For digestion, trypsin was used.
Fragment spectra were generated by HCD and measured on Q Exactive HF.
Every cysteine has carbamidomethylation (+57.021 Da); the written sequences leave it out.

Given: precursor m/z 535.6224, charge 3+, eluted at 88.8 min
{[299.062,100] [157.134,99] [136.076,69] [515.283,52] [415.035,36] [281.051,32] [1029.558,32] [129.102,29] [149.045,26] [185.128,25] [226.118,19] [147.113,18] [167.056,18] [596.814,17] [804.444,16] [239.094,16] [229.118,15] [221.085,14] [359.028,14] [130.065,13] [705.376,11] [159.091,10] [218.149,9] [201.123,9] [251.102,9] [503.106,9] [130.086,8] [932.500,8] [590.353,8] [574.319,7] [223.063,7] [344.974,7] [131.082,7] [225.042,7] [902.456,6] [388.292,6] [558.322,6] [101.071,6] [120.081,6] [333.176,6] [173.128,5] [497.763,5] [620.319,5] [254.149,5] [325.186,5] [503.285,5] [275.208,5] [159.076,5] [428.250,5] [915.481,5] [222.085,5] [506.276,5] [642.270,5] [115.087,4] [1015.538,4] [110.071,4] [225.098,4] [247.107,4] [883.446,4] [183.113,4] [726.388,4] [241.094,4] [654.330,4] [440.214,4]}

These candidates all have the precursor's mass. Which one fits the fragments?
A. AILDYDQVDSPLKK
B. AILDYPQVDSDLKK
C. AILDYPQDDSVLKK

B, peptide AILDYPQVDSDLKK.

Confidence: secure, 99%
Peak labels: {"imm. Q": 101.071, "y1-18": 129.102, "y1-17": 130.086, "imm. Y": 136.076, "y1": 147.113, "a2": 157.134, "b2": 185.128, "LD-28 internal": 201.123, "PQ internal": 226.118, "LD internal": 229.118, "y2": 275.208, "PQV internal": 325.186, "y3": 388.292, "PQVD internal": 440.214, "y9-18^2": 506.276, "y9^2": 515.283, "y5": 590.353, "y10^2": 596.814, "PQVDSD internal": 642.270, "y11^2": 654.330, "y6": 705.376, "y7": 804.444, "y8-17": 915.481, "y8": 932.500, "y9": 1029.558}